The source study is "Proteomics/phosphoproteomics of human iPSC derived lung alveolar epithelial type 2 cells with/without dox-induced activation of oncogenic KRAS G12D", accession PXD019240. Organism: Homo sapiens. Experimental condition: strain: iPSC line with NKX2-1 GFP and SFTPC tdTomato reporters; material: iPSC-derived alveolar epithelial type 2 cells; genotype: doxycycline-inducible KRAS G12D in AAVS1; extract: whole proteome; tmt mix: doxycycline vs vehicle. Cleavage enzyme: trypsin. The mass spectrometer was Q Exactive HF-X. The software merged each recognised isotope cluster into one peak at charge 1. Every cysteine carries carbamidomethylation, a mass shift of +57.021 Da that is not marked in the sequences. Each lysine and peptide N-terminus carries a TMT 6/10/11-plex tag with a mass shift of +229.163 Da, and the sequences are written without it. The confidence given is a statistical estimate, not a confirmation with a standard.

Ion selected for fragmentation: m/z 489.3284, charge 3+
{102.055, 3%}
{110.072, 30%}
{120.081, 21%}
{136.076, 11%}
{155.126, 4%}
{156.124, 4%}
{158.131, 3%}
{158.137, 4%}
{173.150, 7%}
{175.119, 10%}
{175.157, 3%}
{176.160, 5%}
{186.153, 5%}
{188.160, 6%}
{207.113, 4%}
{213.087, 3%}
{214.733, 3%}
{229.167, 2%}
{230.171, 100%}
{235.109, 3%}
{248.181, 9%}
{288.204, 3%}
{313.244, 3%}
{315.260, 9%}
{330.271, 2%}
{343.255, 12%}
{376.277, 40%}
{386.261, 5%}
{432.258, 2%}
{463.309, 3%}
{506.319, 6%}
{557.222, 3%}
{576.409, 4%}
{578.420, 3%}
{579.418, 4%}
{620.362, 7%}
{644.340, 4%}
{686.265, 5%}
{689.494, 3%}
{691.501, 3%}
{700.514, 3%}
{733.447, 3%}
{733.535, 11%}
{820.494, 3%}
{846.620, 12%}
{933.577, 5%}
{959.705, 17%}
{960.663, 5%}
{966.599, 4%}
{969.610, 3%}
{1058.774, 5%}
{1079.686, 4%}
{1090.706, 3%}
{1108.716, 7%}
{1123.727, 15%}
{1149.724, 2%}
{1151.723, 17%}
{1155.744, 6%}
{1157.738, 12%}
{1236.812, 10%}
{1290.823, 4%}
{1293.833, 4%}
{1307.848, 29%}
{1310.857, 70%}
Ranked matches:
1. YLGGIKK [0.75]
2. LYGGIKK [0.15]
The order of two neighbouring residues is in doubt.
Neutral mass: 1464.963 Da
Labelled peaks (best match): 230.171 = whole tag | 376.277 = y1 | 846.620 = y3 | 136.076 = imm Y | 733.535 = y2 | 620.362 = b4 | 506.319 = b2 | 960.663 = y5 | 1090.706 = b6 | 733.447 = b5